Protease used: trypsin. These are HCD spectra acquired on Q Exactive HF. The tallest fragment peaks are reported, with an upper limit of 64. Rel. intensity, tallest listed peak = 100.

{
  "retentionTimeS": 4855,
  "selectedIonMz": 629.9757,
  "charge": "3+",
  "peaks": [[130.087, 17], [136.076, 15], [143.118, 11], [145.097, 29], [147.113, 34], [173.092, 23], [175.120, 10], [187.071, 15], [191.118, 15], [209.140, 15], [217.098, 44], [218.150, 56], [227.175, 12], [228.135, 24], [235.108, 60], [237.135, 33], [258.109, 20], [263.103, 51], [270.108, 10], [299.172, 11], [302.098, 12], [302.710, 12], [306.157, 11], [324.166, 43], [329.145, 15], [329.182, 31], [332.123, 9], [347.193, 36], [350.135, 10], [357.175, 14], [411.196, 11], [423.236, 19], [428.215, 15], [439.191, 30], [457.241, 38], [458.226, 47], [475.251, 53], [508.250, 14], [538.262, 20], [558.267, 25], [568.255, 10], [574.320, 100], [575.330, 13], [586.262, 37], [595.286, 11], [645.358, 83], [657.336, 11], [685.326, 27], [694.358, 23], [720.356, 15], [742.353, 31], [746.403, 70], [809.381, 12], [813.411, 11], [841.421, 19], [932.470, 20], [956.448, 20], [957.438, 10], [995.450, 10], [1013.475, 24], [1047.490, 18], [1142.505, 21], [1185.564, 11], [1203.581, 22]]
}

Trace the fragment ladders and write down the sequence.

Precursor m/z 629.9757 at 3+ works out to 1886.905 Da neutral mass.

y-ion ladder, read starting at the C-terminus, from H2O plus a proton (19.018):
y1 147.113: +128.095 = K
y2 218.150: +71.037 = A
y3 347.193: +129.043 = E
y4 475.251: +128.058 = Q
y5 574.320: +99.069 = V
y6 645.358: +71.038 = A
y7 746.403: +101.045 = T
y? 932.470: +186.067 = a gap (could be W, or A + D, or E + G, in either order)
y? 1047.490: +115.020 = D
y? 1203.581: +156.091 = a gap (could be R, or G + V, in either order)
Last y ion to whole peptide (MH+): 684.33 = an unassigned stretch

Starting from a proton (1.007), the b series reads from the N-terminus:
b2 263.103: +262.096 = a gap (could be D + F, or M + M, in either order)
b3 350.135: +87.032 = S
b5 586.262: +236.127 = a gap (could be H + V, in either order)
b6 685.326: +99.064 = V
b7 742.353: +57.027 = G
b8 841.421: +99.068 = V
b9 956.448: +115.027 = D
b10 1013.475: +57.027 = G
b11 1142.505: +129.030 = E

From these steps alone: (262.096 Da)S(236.127 Da)VGVDGETAVQEAK.

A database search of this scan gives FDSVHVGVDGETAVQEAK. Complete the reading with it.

FD weighs 262.095, for the gap of 262.096.
VH weighs 236.127, for the gap of 236.127.
Total: 1886.901 Da calculated, 1886.905 Da from the precursor.

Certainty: 0.99
Fragment matches: y1 (147.113), y2 (218.150), y3 (347.193), y4 (475.251), y5 (574.320), y6 (645.358), y7 (746.403), y9 (932.470), y10 (1047.490), y12 (1203.581), y14 2+ (720.356), y16 2+ (813.411), b2 (263.103), b3 (350.135), b5 (586.262), b6 (685.326), b7 (742.353), b8 (841.421), b9 (956.448), b10 (1013.475), b11 (1142.505), y1-NH3 (130.087), y3-H2O (329.182), y4-H2O (457.241), y4-NH3 (458.226), y12-H2O (1185.564), b3-H2O (332.123), b5-H2O (568.255), b10-H2O (995.450), a2 (235.108), a5 (558.267), a6 (657.336), int(TA-CO) (145.097), int(TA) (173.092), int(GE) (187.071), int(VH-CO) (209.140), int(VQ) (228.135), int(VH) (237.135), int(QE) (258.109), int(AVQ) (299.172), int(DGE) (302.098), int(SVH-H2O) (306.157), int(SVH) (324.166), int(QEA) (329.145), int(VQE) (357.175), int(SVHV) (423.236), int(AVQE) (428.215), int(DSVH) (439.191)